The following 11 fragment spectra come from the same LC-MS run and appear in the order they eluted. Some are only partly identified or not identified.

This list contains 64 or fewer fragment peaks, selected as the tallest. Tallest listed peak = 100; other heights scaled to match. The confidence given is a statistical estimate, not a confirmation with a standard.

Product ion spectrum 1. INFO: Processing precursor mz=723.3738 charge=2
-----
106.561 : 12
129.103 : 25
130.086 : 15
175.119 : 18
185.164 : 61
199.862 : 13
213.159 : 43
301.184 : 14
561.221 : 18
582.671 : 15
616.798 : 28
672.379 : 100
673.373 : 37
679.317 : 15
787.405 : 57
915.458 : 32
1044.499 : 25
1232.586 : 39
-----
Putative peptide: VLSTEQDPSAK[GG]R picked at isotope +1
Certainty: 99%
Mods: a diglycine remnant of ubiquitin on K11 | Chemical formula: C59H101N19O23 | Order not fixed by the main ion series: V1-L2, S3-T4, P8-K11
Peaks accounted for: 672.379 [y(5)]; 185.164 [a(2)]; 787.405 [y(6)]; 213.159 [b(2)]; 1232.586 [y(10)]; 915.458 [y(7)]; 616.798 [y(10)++]; 1044.499 [y(8)]; 175.119 [y(1)]

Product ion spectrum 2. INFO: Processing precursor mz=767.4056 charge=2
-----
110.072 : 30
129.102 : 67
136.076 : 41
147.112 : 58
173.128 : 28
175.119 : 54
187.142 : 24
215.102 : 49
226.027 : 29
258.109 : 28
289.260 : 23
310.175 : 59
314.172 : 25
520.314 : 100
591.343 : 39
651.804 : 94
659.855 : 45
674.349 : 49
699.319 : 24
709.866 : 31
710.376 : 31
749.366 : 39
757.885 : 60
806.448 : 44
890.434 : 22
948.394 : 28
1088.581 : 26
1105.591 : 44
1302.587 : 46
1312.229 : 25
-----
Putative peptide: VDVNGK[GG]NTAPLYK picked at isotope +1
Certainty: 90%
Not ruled out: VDVN[Deamidated]GK[GG]NTAPLYK, 10%
The 1 Da shift has two readings: isotope or deamidation.
Mods: a diglycine remnant of ubiquitin on K6 | Chemical formula: C67H109N19O22 | Order not fixed by the main ion series: V1-D2, G5-K6, N7-T8, P10-L11
Peaks accounted for under the best match: 520.314 [y(4)]; 129.102 [y(1)-H2O]; 310.175 [y(2)]; 147.112 [y(1)]; 215.102 [b(2)]; 659.855 [y(11)++]; 1105.591 [y(9)]; 806.448 [y(7)]; 136.076 [imm Y]; 591.343 [y(5)]; 1088.581 [y(9)-NH3]; 314.172 [b(3)]

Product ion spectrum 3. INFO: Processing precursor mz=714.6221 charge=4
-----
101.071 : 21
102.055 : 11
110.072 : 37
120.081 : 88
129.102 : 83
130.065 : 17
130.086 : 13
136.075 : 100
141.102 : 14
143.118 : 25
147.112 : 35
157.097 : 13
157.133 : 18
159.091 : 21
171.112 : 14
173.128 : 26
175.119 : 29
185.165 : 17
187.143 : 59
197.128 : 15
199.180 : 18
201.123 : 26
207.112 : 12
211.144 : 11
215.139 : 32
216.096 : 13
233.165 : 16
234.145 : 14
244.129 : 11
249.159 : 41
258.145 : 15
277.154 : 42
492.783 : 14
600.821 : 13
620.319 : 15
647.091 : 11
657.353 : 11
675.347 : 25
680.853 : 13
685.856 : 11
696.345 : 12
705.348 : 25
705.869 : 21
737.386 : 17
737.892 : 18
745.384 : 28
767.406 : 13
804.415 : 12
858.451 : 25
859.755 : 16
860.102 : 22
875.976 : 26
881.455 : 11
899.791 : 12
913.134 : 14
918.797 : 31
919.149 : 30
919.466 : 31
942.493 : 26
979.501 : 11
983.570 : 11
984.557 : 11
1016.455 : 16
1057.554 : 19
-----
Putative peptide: VGPENHVYELK[GG]LELADKVNVEESK picked at isotope +2
Certainty: 75%
Not ruled out: VGPENHVYELKLELADK[GG]VNVEESK picked at isotope +2, 10%
The doubt is over which residue is modified.
Peaks accounted for under the best match: 136.075 [imm Y]; 129.102 [a(2)]; 110.072 [imm H]; 147.112 [y(1)]; 918.797 [y(23)+++]; 858.451 [y(14)++]; 705.348 [y(6)]; 737.892 [y(13)++ isotope]; 737.386 [y(13)++]; 234.145 [y(2)]; 680.853 [y(12)++]; 157.097 [b(2)]; 130.086 [y(1)-NH3]; 804.415 [y(7)]; 899.791 [y(22)+++]; 102.055 [imm E]

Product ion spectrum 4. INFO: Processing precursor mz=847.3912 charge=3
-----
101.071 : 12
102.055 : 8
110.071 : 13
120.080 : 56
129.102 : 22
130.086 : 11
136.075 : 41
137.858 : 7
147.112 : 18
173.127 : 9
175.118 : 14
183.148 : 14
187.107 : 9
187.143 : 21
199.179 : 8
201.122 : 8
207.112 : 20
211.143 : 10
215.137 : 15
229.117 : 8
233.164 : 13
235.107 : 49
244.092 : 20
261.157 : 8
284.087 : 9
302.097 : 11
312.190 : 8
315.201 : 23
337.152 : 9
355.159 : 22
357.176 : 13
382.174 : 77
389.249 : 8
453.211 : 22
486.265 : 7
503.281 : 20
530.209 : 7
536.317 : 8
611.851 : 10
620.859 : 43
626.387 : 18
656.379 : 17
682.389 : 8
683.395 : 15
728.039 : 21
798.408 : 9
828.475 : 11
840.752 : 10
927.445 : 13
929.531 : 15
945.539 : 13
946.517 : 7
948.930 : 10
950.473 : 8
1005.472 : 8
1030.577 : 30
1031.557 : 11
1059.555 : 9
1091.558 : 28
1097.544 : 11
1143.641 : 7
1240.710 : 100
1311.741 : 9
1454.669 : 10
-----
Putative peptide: EGDVELGEQQGGDQGLEDFFK[GG]K picked at isotope +1
Certainty: 98%
Mods: a diglycine remnant of ubiquitin on K21 | Chemical formula: C108H163N29O42 | Order not fixed by the main ion series: E1-D3, V4-E5, G7-Q10, G11-Q14, G15-L16
Peaks accounted for: 120.080 [imm F]; 129.102 [y(1)-H2O]; 147.112 [y(1)]; 683.395 [y(4)]; 927.445 [y(6)]; 101.071 [imm Q]; 130.086 [y(1)-NH3]; 1097.544 [y(8)]; 302.097 [b(3)]; 948.930 [y(16)++]; 1454.669 [y(12)]; 284.087 [b(3)-H2O]; 798.408 [y(5)]; 389.249 [y(2)]; 1005.472 [y(17)++]; 536.317 [y(3)]; 102.055 [a(1)]; 530.209 [b(5)]

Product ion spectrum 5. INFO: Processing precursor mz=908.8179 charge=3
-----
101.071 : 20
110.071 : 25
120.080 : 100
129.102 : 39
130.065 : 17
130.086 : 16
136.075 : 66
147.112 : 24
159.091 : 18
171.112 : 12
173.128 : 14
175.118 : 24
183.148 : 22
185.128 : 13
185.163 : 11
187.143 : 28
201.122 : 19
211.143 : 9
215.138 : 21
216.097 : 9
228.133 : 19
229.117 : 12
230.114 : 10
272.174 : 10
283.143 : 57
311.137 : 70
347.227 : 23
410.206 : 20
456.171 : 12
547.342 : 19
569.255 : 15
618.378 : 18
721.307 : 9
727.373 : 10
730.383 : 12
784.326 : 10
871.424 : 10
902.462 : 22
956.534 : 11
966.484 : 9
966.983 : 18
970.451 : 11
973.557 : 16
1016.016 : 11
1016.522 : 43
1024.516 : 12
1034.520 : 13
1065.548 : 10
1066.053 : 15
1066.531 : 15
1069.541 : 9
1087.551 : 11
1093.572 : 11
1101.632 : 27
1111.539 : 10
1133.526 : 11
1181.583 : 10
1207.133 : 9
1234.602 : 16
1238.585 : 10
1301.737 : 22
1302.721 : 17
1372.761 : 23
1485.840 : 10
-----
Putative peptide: FYVQSAGDQK[GG]IASIQNQLASLSIK picked at isotope +1
Certainty: 99%
Mods: a diglycine remnant of ubiquitin on K10 | Chemical formula: C120H195N33O39 | Order not fixed by the main ion series: F1-Y2, S5-K10, S13-I14, N16-L18, S20-L21, S22-I23
Peaks accounted for: 120.080 [imm F]; 311.137 [b(2)]; 136.075 [imm Y]; 283.143 [a(2)]; 129.102 [y(1)-H2O]; 1101.632 [y(10)]; 147.112 [y(1)]; 347.227 [y(3)]; 1372.761 [y(13)]; 1301.737 [y(12)]; 902.462 [parent-H2O+++]; 101.071 [imm Q]; 410.206 [b(3)]; 201.122 [SI internal]; 228.133 [VQ internal]; 547.342 [y(5)]; 618.378 [y(6)]; 973.557 [y(9)]; 130.086 [y(1)-NH3]; 173.128 [SI-CO internal]; 185.128 [IA internal]; 956.534 [y(9)-NH3]; 1093.572 [y(20)++]; 1238.585 [b(10)]; 1485.840 [y(14)]; 1207.133 [y(22)++]; 216.097 [QS internal]

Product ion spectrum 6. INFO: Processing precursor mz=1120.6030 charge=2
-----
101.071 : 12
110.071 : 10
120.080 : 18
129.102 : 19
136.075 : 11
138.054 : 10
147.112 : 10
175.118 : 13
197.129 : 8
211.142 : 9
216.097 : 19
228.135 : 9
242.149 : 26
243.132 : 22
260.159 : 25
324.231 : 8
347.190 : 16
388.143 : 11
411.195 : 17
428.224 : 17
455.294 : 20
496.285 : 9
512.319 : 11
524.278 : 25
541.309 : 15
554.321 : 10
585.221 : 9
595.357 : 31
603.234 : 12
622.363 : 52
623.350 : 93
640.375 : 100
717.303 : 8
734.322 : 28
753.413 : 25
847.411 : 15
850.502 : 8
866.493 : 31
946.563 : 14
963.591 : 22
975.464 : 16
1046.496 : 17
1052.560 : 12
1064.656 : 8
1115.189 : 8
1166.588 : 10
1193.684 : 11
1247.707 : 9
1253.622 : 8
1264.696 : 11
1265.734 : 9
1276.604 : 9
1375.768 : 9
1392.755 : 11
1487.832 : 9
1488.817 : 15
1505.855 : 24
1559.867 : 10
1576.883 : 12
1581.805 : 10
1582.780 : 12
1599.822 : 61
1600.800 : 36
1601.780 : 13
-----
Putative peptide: QGK[GG]LVPLLTEAGAIADNSSQL picked at isotope +1
Certainty: 99%
Mods: a diglycine remnant of ubiquitin on K3 | Chemical formula: C96H163N27O34 | Order not fixed by the main ion series: Q1-K3, P6-L7, G12-A13, D16-S18, Q20-L21
Peaks accounted for: 640.375 [b(5)]; 623.350 [b(5)-NH3]; 1599.822 [y(16)]; 622.363 [b(5)-H2O]; 734.322 [y(7)]; 242.149 [y(2)-H2O]; 260.159 [y(2)]; 524.278 [b(4)-NH3]; 1505.855 [b(14)]; 963.591 [b(8)]; 243.132 [y(2)-NH3]; 455.294 [K[GG]LV internal]; 216.097 [SQ internal]; 428.224 [b(3)]; 1046.496 [y(11)]; 411.195 [b(3)-NH3]; 975.464 [y(10)]; 347.190 [y(3)]; 1488.817 [b(14)-NH3]; 847.411 [y(8)]; 541.309 [b(4)]; 946.563 [b(8)-NH3]; 101.071 [a(1)]; 1576.883 [b(15)]; 1582.780 [y(16)-NH3]; 1193.684 [b(10)]; 1264.696 [b(11)]; 388.143 [ADNS internal]; 1392.755 [b(13)]; 512.319 [GK[GG]LV internal]; 1581.805 [y(16)-H2O]; 1559.867 [b(15)-NH3]; 1375.768 [b(13)-NH3]; 1487.832 [b(14)-H2O]; 1276.604 [y(13)]; 1247.707 [b(11)-NH3]; 211.142 [PL internal]; 717.303 [y(7)-NH3]; 197.129 [VP internal]; 850.502 [b(7)]; 1064.656 [b(9)]

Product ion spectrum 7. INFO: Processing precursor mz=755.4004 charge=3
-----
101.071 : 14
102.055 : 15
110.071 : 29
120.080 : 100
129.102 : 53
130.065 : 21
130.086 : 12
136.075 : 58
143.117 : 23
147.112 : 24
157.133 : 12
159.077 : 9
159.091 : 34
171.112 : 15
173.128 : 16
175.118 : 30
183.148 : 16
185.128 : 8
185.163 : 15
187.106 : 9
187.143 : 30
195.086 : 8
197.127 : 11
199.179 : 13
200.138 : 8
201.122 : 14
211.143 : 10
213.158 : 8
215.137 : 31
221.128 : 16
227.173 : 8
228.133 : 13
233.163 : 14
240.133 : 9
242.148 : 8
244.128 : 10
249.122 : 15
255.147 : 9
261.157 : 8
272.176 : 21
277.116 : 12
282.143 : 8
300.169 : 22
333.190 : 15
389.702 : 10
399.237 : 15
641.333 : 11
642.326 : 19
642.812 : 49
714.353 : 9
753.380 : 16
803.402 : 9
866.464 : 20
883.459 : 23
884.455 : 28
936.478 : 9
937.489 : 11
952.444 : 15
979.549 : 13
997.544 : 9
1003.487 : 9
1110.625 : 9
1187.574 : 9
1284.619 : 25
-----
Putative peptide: AK[GG]NPLDLLPPSPMVLDDWK picked at isotope +1
Certainty: 90%
Mods: a diglycine remnant of ubiquitin on K2 | Chemical formula: C103H163N25O30S | Order not fixed by the main ion series: A1-D6, P10-S11, P12-D17
Peaks accounted for: 129.102 [y(1)-H2O]; 642.812 [y(11)++]; 159.091 [imm W]; 1284.619 [y(11)]; 147.112 [y(1)]; 866.464 [b(7)]; 753.380 [b(6)]; 333.190 [y(2)]; 979.549 [b(8)]; 130.086 [y(1)-NH3]; 1187.574 [y(10)]; 1003.487 [y(8)]

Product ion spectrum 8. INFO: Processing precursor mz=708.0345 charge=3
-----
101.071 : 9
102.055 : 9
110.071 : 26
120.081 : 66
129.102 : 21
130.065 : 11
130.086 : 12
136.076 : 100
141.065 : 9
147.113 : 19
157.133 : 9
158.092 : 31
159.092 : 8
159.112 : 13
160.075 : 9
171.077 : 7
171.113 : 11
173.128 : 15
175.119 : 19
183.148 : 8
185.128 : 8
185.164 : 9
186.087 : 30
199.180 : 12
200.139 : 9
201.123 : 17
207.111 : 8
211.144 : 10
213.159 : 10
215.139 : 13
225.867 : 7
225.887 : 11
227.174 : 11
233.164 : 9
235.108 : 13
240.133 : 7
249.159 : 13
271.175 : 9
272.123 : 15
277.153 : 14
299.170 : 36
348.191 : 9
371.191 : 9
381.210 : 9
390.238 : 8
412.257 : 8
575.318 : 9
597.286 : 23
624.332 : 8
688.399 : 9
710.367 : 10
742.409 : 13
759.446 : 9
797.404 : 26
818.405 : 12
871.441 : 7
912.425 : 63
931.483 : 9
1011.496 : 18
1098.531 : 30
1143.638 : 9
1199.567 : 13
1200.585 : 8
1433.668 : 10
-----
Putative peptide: NALLYLAYTSVDSLSESFK picked at isotope +1
Certainty: 99%
Mods: none | Chemical formula: C97H149N21O32 | Order not fixed by the main ion series: N1-A2, S15-E16, S17-F18
Peaks accounted for: 136.076 [imm Y]; 120.081 [imm F]; 912.425 [y(8)]; 299.170 [b(3)]; 158.092 [a(2)]; 1098.531 [y(10)]; 186.087 [b(2)]; 797.404 [y(7)]; 597.286 [y(5)]; 129.102 [y(1)-H2O]; 147.113 [y(1)]; 1011.496 [y(9)]; 201.123 [SL internal]; 173.128 [SL-CO internal]; 277.153 [y(2)-NH3]; 235.108 [AY internal]; 1199.567 [y(11)]; 742.409 [b(7)-NH3]; 199.180 [LL-CO internal]; 130.086 [y(1)-NH3]; 227.174 [LL internal]; 1433.668 [y(13)]; 710.367 [y(6)]; 102.055 [imm E]; 348.191 [YLA internal]; 575.318 [b(5)]; 688.399 [b(6)]; 759.446 [b(7)]; 157.133 [AL-CO internal]; 381.210 [y(3)]; 271.175 [a(3)]; 185.128 [AL internal]; 207.111 [AY-CO internal]; 390.238 [LLY internal]; 412.257 [b(4)]

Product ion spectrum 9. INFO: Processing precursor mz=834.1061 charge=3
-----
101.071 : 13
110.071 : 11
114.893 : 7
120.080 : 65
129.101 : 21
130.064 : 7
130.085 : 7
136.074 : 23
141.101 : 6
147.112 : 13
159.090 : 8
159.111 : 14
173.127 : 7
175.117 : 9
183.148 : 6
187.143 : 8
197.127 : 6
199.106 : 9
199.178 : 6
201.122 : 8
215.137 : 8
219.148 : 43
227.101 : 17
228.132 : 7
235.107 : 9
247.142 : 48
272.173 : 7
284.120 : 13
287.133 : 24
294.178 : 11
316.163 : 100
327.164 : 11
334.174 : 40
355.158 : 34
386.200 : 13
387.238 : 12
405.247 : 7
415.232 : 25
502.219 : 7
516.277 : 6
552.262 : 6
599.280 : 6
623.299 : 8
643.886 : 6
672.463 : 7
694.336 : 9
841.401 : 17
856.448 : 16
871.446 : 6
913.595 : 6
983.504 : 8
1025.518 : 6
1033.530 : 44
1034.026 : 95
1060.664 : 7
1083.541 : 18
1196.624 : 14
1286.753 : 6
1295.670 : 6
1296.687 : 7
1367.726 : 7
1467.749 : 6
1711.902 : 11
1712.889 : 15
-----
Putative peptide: VFSVPEGAPFTAVLK[GG]FAAEEFK picked at isotope +2
Certainty: 99%
Mods: a diglycine remnant of ubiquitin on K15 | Chemical formula: C119H176N26O33 | Order not fixed by the main ion series: V1-F2, P5-A8, P9-V13
Peaks accounted for: 316.163 [b(3)-H2O]; 1034.026 [y(18)++ isotope]; 120.080 [imm F]; 247.142 [b(2)]; 1033.530 [y(18)++]; 219.148 [a(2)]; 334.174 [b(3)]; 355.158 [PEGA internal]; 415.232 [b(4)-H2O]; 129.101 [y(1)-H2O]; 1083.541 [y(8)]; 841.401 [y(7)]; 227.101 [PE internal]; 856.448 [y(14)++]; 1196.624 [y(9)]; 147.112 [y(1)]; 284.120 [PEG internal]; 1711.902 [y(14)]; 294.178 [y(2)]; 235.107 [FS internal]; 694.336 [y(6)]; 199.106 [PE-CO internal]; 623.299 [y(5)]; 130.085 [y(1)-NH3]; 197.127 [VP internal]; 552.262 [y(4)]; 516.277 [PFTAV internal]; 599.280 [PEGAPF internal]

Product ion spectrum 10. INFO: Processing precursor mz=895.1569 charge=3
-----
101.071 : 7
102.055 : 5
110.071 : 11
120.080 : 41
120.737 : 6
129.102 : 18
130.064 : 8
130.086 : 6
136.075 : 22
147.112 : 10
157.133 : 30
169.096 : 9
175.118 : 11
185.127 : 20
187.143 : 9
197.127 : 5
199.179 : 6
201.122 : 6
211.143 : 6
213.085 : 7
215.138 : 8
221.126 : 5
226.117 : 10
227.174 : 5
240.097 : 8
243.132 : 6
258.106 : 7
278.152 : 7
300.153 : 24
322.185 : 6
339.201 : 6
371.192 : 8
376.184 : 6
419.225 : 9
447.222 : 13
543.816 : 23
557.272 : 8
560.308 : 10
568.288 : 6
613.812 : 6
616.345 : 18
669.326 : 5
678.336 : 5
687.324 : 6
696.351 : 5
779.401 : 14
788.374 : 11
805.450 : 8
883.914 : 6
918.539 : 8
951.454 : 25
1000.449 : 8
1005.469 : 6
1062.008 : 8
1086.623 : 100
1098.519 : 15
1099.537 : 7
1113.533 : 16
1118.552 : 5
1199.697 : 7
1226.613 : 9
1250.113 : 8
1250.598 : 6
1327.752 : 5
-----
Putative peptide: TK[GG]DLDTPDLLEQLPALQELLFR picked at isotope +1
Certainty: 99%
Mods: a diglycine remnant of ubiquitin on K2 | Chemical formula: C120H196N30O39 | Order not fixed by the main ion series: T1-D5, P7-D8, P14-A15, E18-L20
Peaks accounted for: 1086.623 [y(9)]; 120.080 [imm F]; 543.816 [y(9)++]; 1113.533 [b(9)]; 175.118 [y(1)]; 788.374 [b(6)]; 1226.613 [b(10)]; 1000.449 [b(8)]; 557.272 [b(9)++]; 371.192 [LEQ internal]; 805.450 [y(6)]; 918.539 [y(7)]; 1199.697 [y(10)]; 101.071 [imm Q]; 687.324 [b(5)]; 339.201 [y(5)++]; 322.185 [y(2)]; 613.812 [b(10)++]; 696.351 [PDLLEQ internal]; 678.336 [b(11)++]; 1327.752 [y(11)]; 102.055 [imm E]

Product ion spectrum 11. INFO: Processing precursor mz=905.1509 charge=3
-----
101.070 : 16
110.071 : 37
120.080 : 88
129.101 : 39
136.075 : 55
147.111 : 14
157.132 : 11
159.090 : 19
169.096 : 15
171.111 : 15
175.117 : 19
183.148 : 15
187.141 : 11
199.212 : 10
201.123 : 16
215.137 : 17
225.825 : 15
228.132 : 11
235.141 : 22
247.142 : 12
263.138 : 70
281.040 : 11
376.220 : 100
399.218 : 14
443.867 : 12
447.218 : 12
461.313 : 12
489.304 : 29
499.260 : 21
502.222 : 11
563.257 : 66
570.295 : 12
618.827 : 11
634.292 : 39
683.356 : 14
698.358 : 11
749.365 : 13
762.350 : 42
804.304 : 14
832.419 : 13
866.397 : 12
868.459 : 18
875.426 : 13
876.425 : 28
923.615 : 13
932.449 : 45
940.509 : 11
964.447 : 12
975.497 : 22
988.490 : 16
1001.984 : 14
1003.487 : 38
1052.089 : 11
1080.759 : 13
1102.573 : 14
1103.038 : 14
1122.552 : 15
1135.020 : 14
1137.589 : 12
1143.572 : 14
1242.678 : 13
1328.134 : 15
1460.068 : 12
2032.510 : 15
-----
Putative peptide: VYLLPEFQFVQVFVAGLQAPSM[Oxidation]GR picked at isotope +1
Certainty: 95%
Mods: oxidation on M22 | Chemical formula: C128H194N30O33S | Order not fixed by the main ion series: V1-Y2, P5-F9, V10-V14, P20-G23
Peaks accounted for: 376.220 [b(3)]; 120.080 [imm F]; 263.138 [b(2)]; 563.257 [y(5)]; 136.075 [imm Y]; 932.449 [y(9)]; 762.350 [y(7)]; 634.292 [y(6)]; 1003.487 [y(10)]; 489.304 [b(4)]; 876.425 [y(8) isotope]; 235.141 [a(2)]; 499.260 [y(5)-CH4SO]; 175.117 [y(1)]; 868.459 [y(9)-CH4SO]; 101.070 [imm Q]; 171.111 [VA internal]; 169.096 [AP internal]; 875.426 [y(8)]; 570.295 [y(6)-CH4SO]; 247.142 [FV internal]; 1137.589 [b(9)]; 228.132 [VQ internal]; 502.222 [PEFQ internal]

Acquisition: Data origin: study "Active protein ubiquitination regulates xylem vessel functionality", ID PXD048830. Sample source (organism): Arabidopsis thaliana. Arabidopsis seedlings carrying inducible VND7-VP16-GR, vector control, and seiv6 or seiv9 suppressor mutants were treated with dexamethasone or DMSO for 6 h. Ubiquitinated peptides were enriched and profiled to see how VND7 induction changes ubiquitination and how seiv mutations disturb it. Experimental condition: material: seedling; treatment: dexamethasone (DEX); dose: 10 uM; time: 6 h; medium: Murashige and Skoog medium; extract: ubiquitin remnant (K-ε-GG) peptide immunoprecipitation. Protease: trypsin. Fragment spectra were generated by HCD and measured on Q Exactive Plus.